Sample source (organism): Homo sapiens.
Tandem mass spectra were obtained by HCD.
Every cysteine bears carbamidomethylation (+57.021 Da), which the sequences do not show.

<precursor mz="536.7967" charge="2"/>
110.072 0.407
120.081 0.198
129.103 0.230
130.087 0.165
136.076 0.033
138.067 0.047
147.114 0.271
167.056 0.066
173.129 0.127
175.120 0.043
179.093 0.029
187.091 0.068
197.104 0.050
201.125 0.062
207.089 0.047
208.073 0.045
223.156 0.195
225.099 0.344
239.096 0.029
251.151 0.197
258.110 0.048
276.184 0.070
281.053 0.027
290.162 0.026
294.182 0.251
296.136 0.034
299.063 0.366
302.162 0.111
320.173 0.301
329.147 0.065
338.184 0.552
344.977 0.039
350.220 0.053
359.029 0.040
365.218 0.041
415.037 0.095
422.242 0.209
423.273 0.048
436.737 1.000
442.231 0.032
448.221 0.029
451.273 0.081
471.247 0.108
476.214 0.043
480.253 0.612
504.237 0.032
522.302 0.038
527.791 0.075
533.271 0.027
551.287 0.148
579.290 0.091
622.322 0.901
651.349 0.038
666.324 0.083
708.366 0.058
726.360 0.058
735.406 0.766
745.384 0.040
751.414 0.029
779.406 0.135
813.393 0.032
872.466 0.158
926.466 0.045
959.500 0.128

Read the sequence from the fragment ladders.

Precursor (2+) at m/z 536.7967: neutral mass 1071.579 Da.

y ladder (C-terminus first), start = water + proton (19.018):
y1 147.114: +128.096 = K
y2 294.182: +147.068 = F
y3 365.218: +71.036 = A
y4 422.242: +57.024 = G
y5 551.287: +129.045 = E
y6 622.322: +71.035 = A
y7 735.406: +113.084 = L/I
y8 872.466: +137.060 = H
y9 959.500: +87.034 = S
How far from the last y ion to MH+? 113.09 = L/I

b series from the N-terminal end, starting value H+ (1.007):
b2 201.125: +200.118 = a gap that could be L/I + S, or T + V
b3 338.184: +137.059 = H
b4 451.273: +113.089 = L/I
b5 522.302: +71.029 = A
b6 651.349: +129.047 = E
b7 708.366: +57.017 = G
b8 779.406: +71.040 = A
What remains between the final b ion and the whole peptide (MH+, less water)? 275.17 = a gap that could be F + K

Peptide: ISHIAEGAFK | calculated mass: 1071.571 Da. Note that the steps do not separate L from I.

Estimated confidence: 0.99
Ion assignments: 110.072: immonium H, 120.081: immonium F, 129.103: y1-H2O, 130.087: y1-NH3, 147.114: y1, 173.129: a2, 197.104: internal-SH-CO, 201.125: b2, 207.089: internal-SH-H2O, 223.156: internal-HI-CO, 225.099: internal-SH, 251.151: internal-HI, 258.110: internal-AEG, 294.182: y2, 320.173: b3-H2O, 329.147: internal-AEGA, 338.184: b3, 365.218: y3, 422.242: y4, 423.273: a4, 436.737: y8++, 451.273: b4, 471.247: y9-H2O++, 480.253: y9++, 522.302: b5, 527.791: precursor-H2O++, 533.271: y5-H2O, 551.287: y5, 622.322: y6, 651.349: b6, 708.366: b7, 735.406: y7, 751.414: a8, 779.406: b8, 872.466: y8, 959.500: y9